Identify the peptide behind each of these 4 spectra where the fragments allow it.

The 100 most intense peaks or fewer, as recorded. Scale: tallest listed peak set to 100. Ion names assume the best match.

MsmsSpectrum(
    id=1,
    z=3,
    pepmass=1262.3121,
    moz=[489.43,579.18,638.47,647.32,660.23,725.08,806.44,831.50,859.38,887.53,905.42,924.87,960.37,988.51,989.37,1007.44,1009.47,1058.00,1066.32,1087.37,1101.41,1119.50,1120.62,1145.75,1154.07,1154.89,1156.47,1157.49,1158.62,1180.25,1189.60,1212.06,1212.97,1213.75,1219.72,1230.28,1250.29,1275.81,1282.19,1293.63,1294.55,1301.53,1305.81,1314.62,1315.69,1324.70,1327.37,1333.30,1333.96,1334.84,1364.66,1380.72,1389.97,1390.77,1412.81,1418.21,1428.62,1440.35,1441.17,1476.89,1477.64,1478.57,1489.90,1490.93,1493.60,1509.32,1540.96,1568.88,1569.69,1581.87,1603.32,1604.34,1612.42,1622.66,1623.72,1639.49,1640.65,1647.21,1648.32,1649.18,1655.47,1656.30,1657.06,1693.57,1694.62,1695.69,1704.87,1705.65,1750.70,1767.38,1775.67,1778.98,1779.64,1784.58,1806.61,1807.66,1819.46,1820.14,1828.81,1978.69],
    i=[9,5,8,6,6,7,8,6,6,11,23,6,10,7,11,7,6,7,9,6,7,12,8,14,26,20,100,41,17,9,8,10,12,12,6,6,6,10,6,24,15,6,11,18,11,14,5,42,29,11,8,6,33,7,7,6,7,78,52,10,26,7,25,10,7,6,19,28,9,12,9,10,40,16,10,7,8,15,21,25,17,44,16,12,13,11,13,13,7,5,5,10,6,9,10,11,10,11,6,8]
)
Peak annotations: y12++ = 647.32; b8 = 806.44; y8 = 831.50; b9 = 905.42; y9 = 960.37; b10-H2O = 988.51; b19++ or b10-NH3 = 989.37; y20-H2O++ = 1058.00; b11 = 1119.50; b11 M+1 = 1120.62; y22++ = 1154.07; y11 = 1156.47; y11 M+1 = 1157.49; y23++ = 1212.06; y12 = 1293.63; y12 M+1 = 1294.55; b25-H2O++ = 1305.81; b25++ = 1314.62; y25++ = 1333.30; y13 = 1364.66; y26-H2O++ = 1380.72; y26++ = 1389.97; b27++ = 1412.81; y27++ = 1440.35; b14 = 1477.64; b14 M+1 = 1478.57; y28++ = 1489.90; y14 = 1493.60; y30++ = 1568.88; b30-H2O++ = 1581.87; y31-H2O++ = 1603.32; y31++ = 1612.42; y15 = 1622.66; y15 M+1 = 1623.72; b31++ = 1648.32; y32++ = 1656.30; b32++ = 1704.87; b17 = 1750.70; y34++ = 1778.98; b35++ or y35-H2O++ = 1819.46; y35++ = 1828.81
Top candidate: KVFVSSGTVTINEDSSVQVLAEEAHPVENLDLSAAK at M+1
Match confidence: 0.99
Monoisotopic mass: 3782.9214 Da
Intensity explained: 56%
Cleavages seen: 21 of 35
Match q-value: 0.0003
Observed mass: 3783.914 Da (M+1 peak)

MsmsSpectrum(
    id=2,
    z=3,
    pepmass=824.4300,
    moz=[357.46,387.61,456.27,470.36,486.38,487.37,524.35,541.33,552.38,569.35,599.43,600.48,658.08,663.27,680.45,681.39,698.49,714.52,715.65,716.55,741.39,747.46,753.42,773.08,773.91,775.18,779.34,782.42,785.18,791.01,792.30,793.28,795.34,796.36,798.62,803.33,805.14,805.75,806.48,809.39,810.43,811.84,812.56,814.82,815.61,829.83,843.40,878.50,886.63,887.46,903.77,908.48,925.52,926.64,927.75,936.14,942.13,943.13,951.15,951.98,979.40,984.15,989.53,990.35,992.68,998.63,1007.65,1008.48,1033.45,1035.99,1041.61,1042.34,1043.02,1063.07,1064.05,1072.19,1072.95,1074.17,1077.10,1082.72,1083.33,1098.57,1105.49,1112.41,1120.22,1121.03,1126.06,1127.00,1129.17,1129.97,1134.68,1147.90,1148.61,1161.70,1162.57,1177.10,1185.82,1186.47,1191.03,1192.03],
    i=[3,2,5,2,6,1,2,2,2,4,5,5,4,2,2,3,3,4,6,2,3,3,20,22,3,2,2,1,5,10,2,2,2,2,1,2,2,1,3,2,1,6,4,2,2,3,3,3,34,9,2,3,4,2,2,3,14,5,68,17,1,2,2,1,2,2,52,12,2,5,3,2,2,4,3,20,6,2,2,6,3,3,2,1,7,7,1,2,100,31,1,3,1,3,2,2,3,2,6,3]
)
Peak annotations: b4 = 456.27; b5 = 569.35; y5 = 599.43; y11++ = 658.08; b6-NH3 = 681.39; b6 = 698.49; y6 = 714.52; y19+++ = 753.42; y13++ = 773.08; y20+++ = 791.01; b7 = 812.56; y7 = 843.40; y15++ = 886.63; b8-NH3 = 908.48; b8 = 925.52; b8 M+1 = 926.64; y16-H2O++ = 942.13; y16++ = 951.15; y17++ = 1007.65; y18++ = 1072.19; b19++ = 1098.57; y19++ = 1129.17; y20++ = 1185.82
Top candidate: VLNELENIDDDLDKEDIVIVR at M+2
Match confidence: 0.99
Monoisotopic mass: 2468.2646 Da
Intensity explained: 59%
Cleavages seen: 13 of 20
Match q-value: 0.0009
Observed mass: 2470.268 Da (M+2 peak)

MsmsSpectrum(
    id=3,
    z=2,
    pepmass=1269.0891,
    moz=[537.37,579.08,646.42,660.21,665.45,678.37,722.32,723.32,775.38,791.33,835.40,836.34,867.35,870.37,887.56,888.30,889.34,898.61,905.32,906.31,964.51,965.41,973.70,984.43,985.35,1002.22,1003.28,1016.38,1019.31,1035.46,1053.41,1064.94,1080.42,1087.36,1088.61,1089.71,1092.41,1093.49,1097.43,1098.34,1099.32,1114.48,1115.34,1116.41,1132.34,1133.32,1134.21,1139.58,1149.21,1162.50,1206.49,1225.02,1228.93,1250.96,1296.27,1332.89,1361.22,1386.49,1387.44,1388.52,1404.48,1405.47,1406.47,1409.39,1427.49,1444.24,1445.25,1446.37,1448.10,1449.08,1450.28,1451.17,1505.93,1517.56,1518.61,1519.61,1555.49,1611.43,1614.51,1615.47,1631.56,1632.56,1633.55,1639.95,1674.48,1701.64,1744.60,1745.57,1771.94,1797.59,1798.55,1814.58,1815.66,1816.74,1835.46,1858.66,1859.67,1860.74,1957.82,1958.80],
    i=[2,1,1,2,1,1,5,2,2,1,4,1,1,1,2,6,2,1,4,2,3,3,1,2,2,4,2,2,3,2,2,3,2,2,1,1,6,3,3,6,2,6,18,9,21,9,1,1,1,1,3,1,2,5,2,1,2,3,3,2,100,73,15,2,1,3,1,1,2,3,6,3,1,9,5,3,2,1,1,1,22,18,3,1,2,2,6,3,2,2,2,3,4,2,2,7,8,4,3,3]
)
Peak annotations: y8 = 722.32; y8 M+1 = 723.32; y9 = 835.40; y9 M+1 = 836.34; b9-NH3 = 888.30; b9-NH3 M+1 = 889.34; b9 = 905.32; b9 M+1 = 906.31; y10 = 964.51; b10-NH3 = 1002.22; b10-NH3 M+1 = 1003.28; b10 = 1019.31; y22++ = 1064.94; y12 = 1092.41; y12 M+1 = 1093.49; b11-H2O = 1114.48; b11-NH3 = 1115.34; b11-NH3 M+1 = 1116.41; b11 = 1132.34; b11 M+1 = 1133.32; b18-H2O = 1797.59; b18-H2O M+1 = 1798.55; b18 = 1815.66; b18 M+1 = 1816.74
Top candidate: GSDC[Methylthio]GIVNINIPTN[Deamidated]GAEIGGAFGGEK
Match confidence: 0.70
Other possibilities: GSDC[Methylthio]GIVN[Deamidated]INIPTNGAEIGGAFGGEK - 0.10; GSDC[Methylthio]GIVNIN[Deamidated]IPTNGAEIGGAFGGEK - 0.10
Observed mass: 2536.164 Da

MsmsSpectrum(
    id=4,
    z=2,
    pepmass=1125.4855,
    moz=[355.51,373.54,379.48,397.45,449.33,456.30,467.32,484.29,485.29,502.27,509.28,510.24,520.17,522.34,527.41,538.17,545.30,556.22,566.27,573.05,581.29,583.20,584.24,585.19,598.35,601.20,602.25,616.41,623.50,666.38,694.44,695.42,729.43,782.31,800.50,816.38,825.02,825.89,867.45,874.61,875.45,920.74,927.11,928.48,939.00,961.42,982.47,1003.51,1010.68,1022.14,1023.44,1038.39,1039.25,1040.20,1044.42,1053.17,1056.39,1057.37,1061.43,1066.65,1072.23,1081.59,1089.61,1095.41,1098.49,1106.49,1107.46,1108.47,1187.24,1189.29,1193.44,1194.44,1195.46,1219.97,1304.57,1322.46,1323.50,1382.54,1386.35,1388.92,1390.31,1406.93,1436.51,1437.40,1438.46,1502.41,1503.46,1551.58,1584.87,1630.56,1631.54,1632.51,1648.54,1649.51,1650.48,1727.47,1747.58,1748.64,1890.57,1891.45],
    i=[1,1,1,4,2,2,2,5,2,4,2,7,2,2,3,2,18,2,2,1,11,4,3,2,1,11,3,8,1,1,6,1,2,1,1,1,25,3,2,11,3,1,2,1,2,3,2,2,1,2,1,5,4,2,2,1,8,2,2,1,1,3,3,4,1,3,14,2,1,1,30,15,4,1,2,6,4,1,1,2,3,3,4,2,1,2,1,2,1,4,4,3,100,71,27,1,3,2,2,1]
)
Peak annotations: b4 = 502.27; y4 = 522.34; b5-H2O = 583.20; b5 = 601.20; b5 M+1 = 602.25; y14++ = 825.02; y7 = 867.45; y15++ = 874.61; b8 = 927.11; y16++ = 939.00; y8 = 982.47; y17++ = 1003.51; b9-H2O = 1038.39; b9 = 1056.39; b9 M+1 = 1057.37; y10 = 1193.44; y10 M+1 = 1194.44; y11-H2O = 1304.57; y11 = 1322.46; y11 M+1 = 1323.50; y12 = 1436.51; y12 M+1 = 1437.40; y14-H2O = 1630.56; y14-NH3 = 1631.54; y14-NH3 M+1 = 1632.51; y14 = 1648.54; y14 M+1 = 1649.51; y15 = 1747.58; y15 M+1 = 1748.64
Top candidate: ENEEVPDNEPNDEDTYIVK at M+1
Match confidence: 0.99
Monoisotopic mass: 2247.9655 Da
Intensity explained: 61%
Cleavages seen: 10 of 18
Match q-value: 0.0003
Observed mass: 2248.956 Da (M+1 peak)

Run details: The sample was prepared from Bemisia tabaci. Whole-body proteomes of nine laboratory-reared whitefly populations from two cryptic species (MEAM1 and MED) differing in their ability to transmit Tomato yellow leaf curl virus were compared. The aim was to find insect and bacterial symbiont proteins associated with efficient virus transmission, with three biological and three technical replicates per population. Recorded for this sample: material: whole adult insects; medium: cotton seedlings. Digestion protease: trypsin. Instrument for these spectra: LTQ Orbitrap Velos. Fragment tolerance: 0.5 m/z.